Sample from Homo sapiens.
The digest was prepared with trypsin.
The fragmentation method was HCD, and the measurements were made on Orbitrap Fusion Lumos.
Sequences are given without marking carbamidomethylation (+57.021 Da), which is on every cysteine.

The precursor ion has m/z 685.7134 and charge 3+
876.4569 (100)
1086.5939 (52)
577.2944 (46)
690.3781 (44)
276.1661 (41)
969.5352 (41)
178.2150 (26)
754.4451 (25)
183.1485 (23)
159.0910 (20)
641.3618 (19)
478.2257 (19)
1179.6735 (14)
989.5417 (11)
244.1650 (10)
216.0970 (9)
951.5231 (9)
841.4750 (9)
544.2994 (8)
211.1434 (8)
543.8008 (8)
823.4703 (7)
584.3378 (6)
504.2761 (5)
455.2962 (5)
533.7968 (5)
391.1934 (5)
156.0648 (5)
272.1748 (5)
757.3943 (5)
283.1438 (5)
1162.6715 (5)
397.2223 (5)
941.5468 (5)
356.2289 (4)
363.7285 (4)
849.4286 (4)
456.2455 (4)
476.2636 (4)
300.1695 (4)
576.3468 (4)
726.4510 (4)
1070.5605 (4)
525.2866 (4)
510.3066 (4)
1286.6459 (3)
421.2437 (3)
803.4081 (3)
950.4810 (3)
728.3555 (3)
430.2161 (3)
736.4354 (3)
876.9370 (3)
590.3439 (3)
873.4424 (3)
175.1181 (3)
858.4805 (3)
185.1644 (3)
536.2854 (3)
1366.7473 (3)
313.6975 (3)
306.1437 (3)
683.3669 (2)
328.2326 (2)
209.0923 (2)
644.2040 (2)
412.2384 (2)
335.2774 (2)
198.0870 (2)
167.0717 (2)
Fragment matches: 876.4569 -> y(7) | 1086.5939 -> y(9) | 577.2944 -> y(5) | 690.3781 -> y(6) | 276.1661 -> y(2) | 969.5352 -> b(8) | 754.4451 -> b(6) | 183.1485 -> int PI-CO | 159.0910 -> imm W | 641.3618 -> b(5) | 478.2257 -> y(4) | 1179.6735 -> b(10) | 989.5417 -> y(8) | 216.0970 -> int SQ | 951.5231 -> b(8)-H2O | 841.4750 -> b(7) | 544.2994 -> y(9)^2 isotope | 211.1434 -> int PI | 543.8008 -> y(9)^2 | 823.4703 -> b(7)-H2O | 584.3378 -> b(4) | 455.2962 -> b(3) | 533.7968 -> b(9)^2 | 391.1934 -> y(3) | 272.1748 -> int IW-CO | 397.2223 -> int PIW | 941.5468 -> a(8) | 356.2289 -> b(2) | 476.2636 -> b(8)-H2O^2 | 300.1695 -> int IW | 726.4510 -> a(6) | 525.2866 -> b(9)-NH3^2 | 510.3066 -> int PIWL | 421.2437 -> b(7)^2 | 430.2161 -> y(7)-NH3^2 | 736.4354 -> b(6)-H2O | 590.3439 -> b(10)^2 | 175.1181 -> y(1) | 328.2326 -> a(2) | 412.2384 -> b(7)-H2O^2 | 198.0870 -> int SQ-H2O
Peptide candidates: {"K(+114.04)IVEGISQPIWLVSDTR": 0.99}
Modifications: a diglycine remnant of ubiquitin on K1; Elemental formula: C92H151N25O28; Intensity explained: 82%; Bond coverage: 15 of 16; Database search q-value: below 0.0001; Protein: Phosphomevalonate kinase (PMVK, Q15126); Order not shown by the fragments: K1-I2